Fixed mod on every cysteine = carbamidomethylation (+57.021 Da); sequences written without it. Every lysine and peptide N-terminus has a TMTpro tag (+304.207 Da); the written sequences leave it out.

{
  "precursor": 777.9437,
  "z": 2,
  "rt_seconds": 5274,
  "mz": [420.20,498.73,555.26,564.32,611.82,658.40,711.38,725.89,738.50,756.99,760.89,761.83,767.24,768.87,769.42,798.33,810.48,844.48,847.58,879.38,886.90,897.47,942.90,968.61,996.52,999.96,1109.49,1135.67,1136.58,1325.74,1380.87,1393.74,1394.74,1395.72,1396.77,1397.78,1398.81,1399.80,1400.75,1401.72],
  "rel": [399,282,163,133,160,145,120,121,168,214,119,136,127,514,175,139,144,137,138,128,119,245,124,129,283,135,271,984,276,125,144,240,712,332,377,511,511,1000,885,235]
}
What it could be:
- DGSFSVVITGLR (firm)
Calculated mass: 1553.8738 Da
Precursor error: -0.6 ppm
Backbone bonds with an ion: 8 of 11
Protein match: Polymeric immunoglobulin receptor (PIGR, F6WY82)
Organism: Macaca mulatta
Precursor neutral mass: 1553.873 Da
Peaks accounted for: {"b1": 420.20, "b3": 564.32, "y6": 658.40, "b4": 711.38, "prec-H2O^2": 768.87, "b5": 798.33, "y8": 844.48, "b6-H2O": 879.38, "b6": 897.47, "b7": 996.52, "b8": 1109.49, "y11": 1135.67, "y11 isotope": 1136.58, "b11": 1380.87}

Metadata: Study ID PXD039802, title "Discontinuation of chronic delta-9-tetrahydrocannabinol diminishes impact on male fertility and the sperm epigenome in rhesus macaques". In terms of species, the sample is from Macaca mulatta. Experimental condition: run type: fraction series; material: seminal fluid; mixed conditions: pre-THC, moderate THC, heavy THC and post-discontinuation samples plus pooled reference. Digestion: trypsin. Measurements were performed with Orbitrap Fusion as the instrument. Fragment m/z values are accurate only to about 0.5.